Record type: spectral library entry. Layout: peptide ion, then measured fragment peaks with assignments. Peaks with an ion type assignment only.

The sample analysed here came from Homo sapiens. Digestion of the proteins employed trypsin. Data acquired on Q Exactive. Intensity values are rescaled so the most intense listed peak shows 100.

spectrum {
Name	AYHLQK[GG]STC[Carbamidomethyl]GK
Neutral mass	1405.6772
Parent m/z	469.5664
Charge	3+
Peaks
552.244 : 100 <y5>
372.165 : 67 <b3>
207.112 : 57 <a2>
136.076 : 56 <Imm-Y>
110.072 : 51 <Imm-H>
465.211 : 47 <y4>
364.165 : 37 <y3>
204.134 : 33 <y2>
129.102 : 33 <y1-H2O>
613.307 : 32 <b5>
586.796 : 26 <y9++>
251.150 : 24 <int HL>
485.248 : 21 <b4>
354.155 : 17 <b3-H2O>
301.128 : 13 <int YH>
130.086 : 13 <y1-NH3>
794.383 : 12 <y6>
1035.512 : 11 <y8>
668.331 : 10 <y10++>
147.112 : 10 <y1>
223.154 : 10 <int HL-CO>
457.251 : 7 <a4>
}
Est. probability: 99%